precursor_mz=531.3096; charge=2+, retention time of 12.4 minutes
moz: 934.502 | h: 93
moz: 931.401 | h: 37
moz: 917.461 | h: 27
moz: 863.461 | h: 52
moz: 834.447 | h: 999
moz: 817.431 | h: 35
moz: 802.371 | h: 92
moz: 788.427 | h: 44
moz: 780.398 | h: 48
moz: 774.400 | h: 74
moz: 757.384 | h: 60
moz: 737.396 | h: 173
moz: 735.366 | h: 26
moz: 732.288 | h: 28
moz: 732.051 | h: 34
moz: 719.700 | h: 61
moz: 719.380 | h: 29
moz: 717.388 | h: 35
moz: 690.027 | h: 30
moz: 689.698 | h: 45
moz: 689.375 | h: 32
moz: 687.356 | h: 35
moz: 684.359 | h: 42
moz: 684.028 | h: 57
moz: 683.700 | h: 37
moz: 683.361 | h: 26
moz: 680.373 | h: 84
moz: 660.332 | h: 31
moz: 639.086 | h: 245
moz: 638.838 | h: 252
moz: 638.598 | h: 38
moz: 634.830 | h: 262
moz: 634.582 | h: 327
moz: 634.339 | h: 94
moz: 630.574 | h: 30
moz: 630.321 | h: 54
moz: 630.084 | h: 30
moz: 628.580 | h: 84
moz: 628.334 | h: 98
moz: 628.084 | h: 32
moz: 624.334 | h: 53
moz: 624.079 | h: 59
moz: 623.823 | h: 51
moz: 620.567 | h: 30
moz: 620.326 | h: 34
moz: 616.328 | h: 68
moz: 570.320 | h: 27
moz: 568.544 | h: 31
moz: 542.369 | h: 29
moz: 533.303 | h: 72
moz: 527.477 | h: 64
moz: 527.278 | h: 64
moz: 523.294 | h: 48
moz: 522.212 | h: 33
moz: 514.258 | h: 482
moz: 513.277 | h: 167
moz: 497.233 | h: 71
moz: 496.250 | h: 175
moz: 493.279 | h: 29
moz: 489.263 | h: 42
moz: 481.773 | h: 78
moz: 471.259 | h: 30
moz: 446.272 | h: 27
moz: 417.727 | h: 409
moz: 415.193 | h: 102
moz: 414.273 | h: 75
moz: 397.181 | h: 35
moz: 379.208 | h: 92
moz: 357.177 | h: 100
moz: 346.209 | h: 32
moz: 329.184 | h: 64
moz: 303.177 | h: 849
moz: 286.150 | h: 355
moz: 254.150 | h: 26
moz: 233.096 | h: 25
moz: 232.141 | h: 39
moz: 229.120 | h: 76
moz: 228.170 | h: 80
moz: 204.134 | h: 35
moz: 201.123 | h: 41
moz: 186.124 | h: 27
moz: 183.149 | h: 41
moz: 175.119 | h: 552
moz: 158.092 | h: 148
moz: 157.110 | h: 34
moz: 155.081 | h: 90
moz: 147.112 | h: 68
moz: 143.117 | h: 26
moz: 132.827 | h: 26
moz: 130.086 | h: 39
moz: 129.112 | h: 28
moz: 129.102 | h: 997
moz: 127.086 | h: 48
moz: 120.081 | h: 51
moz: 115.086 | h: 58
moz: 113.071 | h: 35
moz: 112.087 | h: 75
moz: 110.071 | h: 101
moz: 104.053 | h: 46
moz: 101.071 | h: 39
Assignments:
112.087 Imm-R-NH3
120.081 Imm-F
129.112 Imm-R
157.110 y1-H2O
158.092 y1-NH3
175.119 y1
228.170 b2
417.727 y8^2+
446.272 y4
481.773 y9^2+
533.303 y5
680.373 y6
719.380 y7-H2O
737.396 y7
788.427 b8
834.447 y8
Interpretation: VKPGFSATVR
P(correct): 99%
Alternatives: none in contention
Mods: none
Chemical formula: C48H80N14O13
From protein: Secretion protein HlyD family protein (Amuc_1382, B2UKT3)
Protein positions: 254-263
Species: Akkermansia muciniphila
Precursor neutral mass: 1060.605 Da
Order taken from the database: A7-T8

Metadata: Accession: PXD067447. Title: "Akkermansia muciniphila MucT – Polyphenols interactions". Sample species: Akkermansia muciniphila ATCC BAA-835. Sample conditions: strain: MucT (ATCC BAA-835); material: cells; medium: basal medium; treatment: vehicle control; time: 12 h. Cleavage enzyme: trypsin. The peptide ions were fragmented by HCD; the mass spectrometer was Orbitrap Exploris 480.